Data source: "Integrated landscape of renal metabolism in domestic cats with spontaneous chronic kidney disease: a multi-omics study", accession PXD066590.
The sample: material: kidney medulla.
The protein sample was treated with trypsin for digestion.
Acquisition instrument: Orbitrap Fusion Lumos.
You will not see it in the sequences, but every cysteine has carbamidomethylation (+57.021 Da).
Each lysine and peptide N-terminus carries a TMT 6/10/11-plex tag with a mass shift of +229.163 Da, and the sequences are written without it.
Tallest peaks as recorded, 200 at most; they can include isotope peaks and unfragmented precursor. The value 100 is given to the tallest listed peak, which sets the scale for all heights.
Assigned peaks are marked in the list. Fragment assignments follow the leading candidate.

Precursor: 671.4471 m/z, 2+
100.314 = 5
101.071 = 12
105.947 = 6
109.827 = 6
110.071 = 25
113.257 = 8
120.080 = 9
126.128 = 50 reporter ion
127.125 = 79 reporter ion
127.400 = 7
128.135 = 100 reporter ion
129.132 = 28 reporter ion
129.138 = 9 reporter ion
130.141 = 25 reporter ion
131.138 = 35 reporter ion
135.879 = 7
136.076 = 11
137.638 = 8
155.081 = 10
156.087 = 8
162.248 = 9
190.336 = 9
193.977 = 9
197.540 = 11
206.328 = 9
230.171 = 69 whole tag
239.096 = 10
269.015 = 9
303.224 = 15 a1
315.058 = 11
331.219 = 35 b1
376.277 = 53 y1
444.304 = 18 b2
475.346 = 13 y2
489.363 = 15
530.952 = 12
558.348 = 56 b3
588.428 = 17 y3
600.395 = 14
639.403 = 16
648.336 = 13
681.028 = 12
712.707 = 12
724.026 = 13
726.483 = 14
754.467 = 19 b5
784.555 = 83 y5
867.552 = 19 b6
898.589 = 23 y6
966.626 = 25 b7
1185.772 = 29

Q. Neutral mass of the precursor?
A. Neutral mass = 2 × (m/z − 1.00728) = 1340.880 Da.

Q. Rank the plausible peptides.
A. TLNPVLVK
Conf.: confident